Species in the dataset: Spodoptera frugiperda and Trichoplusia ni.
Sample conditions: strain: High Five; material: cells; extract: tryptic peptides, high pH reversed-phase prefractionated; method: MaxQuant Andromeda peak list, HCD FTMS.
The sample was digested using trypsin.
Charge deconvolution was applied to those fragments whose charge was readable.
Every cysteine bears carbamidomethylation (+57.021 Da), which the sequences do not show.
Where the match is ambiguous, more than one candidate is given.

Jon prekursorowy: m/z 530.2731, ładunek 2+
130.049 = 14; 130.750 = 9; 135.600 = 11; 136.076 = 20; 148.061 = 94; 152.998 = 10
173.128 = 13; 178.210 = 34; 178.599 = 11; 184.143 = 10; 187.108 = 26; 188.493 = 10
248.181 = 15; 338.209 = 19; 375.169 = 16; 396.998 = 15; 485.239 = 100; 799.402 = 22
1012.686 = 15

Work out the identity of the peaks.
y1-H2O at 130.049 | y1 at 148.061 | b3 at 338.209 | M[Oxidation]LN internal at 375.169 | b4 at 485.239 | b7 at 799.402

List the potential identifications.
[Gln->pyro-Glu]-QLLM[Oxidation]LNSLE
Estimated probability: 99%

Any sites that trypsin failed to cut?
No, none.

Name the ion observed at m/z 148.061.
Peak m/z 148.061 -> y1: the last residue (E), charge 1+.

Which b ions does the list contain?
b3, b4 and b7.

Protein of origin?
AP complex subunit sigma (LOC118275374, A0A2H1WME0, Spodoptera frugiperda), residues 134 to 142.